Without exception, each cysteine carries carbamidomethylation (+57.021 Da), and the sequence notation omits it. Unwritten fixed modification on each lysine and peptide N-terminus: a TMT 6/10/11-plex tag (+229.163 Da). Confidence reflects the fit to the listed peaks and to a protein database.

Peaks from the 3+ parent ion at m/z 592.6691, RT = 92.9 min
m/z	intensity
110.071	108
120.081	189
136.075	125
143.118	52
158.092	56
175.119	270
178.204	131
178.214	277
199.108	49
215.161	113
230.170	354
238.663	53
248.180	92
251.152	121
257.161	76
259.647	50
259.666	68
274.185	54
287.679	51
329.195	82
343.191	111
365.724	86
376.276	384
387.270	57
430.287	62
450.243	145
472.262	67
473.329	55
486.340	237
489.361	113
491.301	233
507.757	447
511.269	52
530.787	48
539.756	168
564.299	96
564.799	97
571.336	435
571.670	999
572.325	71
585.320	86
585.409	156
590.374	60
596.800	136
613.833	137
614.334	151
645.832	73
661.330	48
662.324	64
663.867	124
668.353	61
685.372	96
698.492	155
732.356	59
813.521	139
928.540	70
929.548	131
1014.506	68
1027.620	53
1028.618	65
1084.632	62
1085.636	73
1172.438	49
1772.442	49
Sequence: RDTM(+15.99)VDDLVVLVR
Confidence: very high
PTMs: oxidation on M4
Precursor error: +2.3 ppm
Source protein: MACPF domain-containing protein (DNER, A0ABI8A6C1)
Protein positions: 588-600
Taxon: Felis catus
Precursor neutral mass: 1774.985 Da
Marked peaks: 158.092 [y1-NH3], 175.119 [y1], 230.170 [intact tag], 251.152 [b2²⁺], 257.161 [y2-NH3], 274.185 [y2], 387.270 [y3], 486.340 [y4], 539.756 [b7²⁺], 571.336 [parent-CH4SO³⁺], 585.320 [b3-NH3], 585.409 [y5], 645.832 [b9²⁺], 698.492 [y6], 732.356 [b4-NH3], 813.521 [y7], 928.540 [y8], 1014.506 [b7-CH4SO], 1027.620 [y9], 1028.618 [y9 isotope]

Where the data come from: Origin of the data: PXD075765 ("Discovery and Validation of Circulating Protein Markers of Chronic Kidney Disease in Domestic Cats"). Derived from Felis catus. Digestion was done with trypsin. Instrument: Orbitrap Fusion Lumos.